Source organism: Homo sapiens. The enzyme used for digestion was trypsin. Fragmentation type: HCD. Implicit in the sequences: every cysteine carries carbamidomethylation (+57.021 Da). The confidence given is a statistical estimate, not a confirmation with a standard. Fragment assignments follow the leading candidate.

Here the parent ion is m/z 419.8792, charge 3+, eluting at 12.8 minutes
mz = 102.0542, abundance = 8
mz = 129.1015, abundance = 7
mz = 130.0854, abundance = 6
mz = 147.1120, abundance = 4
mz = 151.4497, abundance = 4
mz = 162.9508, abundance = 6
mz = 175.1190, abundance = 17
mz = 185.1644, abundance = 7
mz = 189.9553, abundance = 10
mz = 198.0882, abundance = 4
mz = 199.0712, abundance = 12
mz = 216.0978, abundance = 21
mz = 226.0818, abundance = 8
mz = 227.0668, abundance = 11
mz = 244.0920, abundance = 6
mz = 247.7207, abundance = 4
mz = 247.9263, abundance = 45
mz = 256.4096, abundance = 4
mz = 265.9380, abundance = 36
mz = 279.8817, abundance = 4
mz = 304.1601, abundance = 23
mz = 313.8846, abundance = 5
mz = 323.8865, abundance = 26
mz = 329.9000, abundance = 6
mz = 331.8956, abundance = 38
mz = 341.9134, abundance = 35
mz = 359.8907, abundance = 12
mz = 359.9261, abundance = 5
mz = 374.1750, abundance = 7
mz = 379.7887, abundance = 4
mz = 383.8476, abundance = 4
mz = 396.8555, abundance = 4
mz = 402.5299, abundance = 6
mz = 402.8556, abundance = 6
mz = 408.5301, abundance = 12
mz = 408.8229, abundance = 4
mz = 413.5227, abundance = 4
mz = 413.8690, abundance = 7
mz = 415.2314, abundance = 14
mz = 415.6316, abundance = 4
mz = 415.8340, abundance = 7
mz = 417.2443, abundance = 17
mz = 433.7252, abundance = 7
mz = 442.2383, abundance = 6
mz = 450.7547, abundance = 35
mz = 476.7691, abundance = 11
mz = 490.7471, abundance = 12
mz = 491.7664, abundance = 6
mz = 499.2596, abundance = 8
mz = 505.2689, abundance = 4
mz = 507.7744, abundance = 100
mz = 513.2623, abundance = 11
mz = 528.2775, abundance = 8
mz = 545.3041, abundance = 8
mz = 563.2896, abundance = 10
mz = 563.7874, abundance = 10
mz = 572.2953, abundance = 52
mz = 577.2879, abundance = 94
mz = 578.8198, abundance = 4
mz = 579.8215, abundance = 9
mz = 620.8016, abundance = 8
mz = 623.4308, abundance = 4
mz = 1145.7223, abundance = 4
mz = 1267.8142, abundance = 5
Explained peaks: 507.7744 [y8++] | 572.2953 [y9++] | 450.7547 [y7++] | 304.1601 [y2] | 216.0978 [a2] | 417.2443 [y3] | 175.1190 [y1] | 415.2314 [y6++] | 227.0668 [b2-NH3] | 563.7874 [y9-NH3++] | 563.2896 [y9-H2O++] | 499.2596 [y8-NH3++] | 226.0818 [b2-H2O] | 528.2775 [y4-NH3] | 102.0542 [immonium E] | 545.3041 [y4] | 244.0920 [b2] | 442.2383 [y7-NH3++]
Assignment: NENARQQLER - firm, 99%
Mods: none | Theoretical neutral mass: 1256.6222 Da | Mass error: -5.1 ppm | Backbone bonds with an ion: 8 of 9 | Source protein: Myosin-9 (MYH9, P35579) | Position in protein: 1776-1785 | Measured neutral mass: 1256.616 Da